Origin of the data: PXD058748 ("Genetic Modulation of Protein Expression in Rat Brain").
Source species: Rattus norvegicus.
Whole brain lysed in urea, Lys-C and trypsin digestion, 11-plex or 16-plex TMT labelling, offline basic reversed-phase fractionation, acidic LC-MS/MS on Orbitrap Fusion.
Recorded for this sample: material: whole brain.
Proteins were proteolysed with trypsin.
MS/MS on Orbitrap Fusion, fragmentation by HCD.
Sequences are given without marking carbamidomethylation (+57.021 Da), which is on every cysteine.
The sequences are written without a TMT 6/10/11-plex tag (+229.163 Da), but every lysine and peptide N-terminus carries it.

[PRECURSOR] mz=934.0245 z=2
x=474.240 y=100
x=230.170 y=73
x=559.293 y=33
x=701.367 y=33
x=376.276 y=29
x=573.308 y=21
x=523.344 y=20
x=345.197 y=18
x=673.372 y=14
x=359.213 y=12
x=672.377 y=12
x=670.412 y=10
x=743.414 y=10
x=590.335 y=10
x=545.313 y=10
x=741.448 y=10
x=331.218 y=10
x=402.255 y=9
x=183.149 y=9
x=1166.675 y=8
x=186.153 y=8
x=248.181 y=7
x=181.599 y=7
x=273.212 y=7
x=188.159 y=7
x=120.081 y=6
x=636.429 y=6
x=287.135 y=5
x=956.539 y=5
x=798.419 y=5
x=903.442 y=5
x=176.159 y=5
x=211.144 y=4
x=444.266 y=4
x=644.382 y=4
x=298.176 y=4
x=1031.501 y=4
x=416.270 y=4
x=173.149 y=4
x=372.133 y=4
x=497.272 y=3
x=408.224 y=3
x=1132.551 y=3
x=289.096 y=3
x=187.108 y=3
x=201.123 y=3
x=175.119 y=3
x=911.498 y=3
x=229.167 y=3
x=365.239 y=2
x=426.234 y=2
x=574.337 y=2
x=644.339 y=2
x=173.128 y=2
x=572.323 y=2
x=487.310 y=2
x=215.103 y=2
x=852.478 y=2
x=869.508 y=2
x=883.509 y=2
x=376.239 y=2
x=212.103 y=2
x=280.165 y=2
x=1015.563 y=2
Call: EDVQPLSQAFFK
Match probability: 0.99
Runners-up: none close
PTMs: only the fixed ones | Calculated monoisotopic mass: 1866.0293 Da | Precursor mass error: +2.8 ppm | Bond coverage: 11 of 11 | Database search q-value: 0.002 | Observed mass: 1866.034 Da
Fragment matches: 376.276 (y1), 523.344 (y2), 670.412 (y3), 741.448 (y4), 869.508 (y5), 956.539 (y6), 1166.675 (y8), 359.213 (b1), 474.240 (b2), 573.308 (b3), 701.367 (b4), 798.419 (b5), 911.498 (b6), 852.478 (y5-NH3), 331.218 (a1), 545.313 (a3), 673.372 (a4), 883.509 (a6), 173.128 (internal LS-CO), 183.149 (internal PL-CO), 187.108 (internal DV-CO), 201.123 (internal LS), 211.144 (internal PL), 215.103 (internal DV), 280.165 (internal PLS-H2O), 287.135 (internal SQA), 298.176 (internal PLS), 426.234 (internal QPLS), 497.272 (internal PLSQA), 644.339 (internal PLSQAF), 120.081 (Imm-F), 230.170 (tag ion)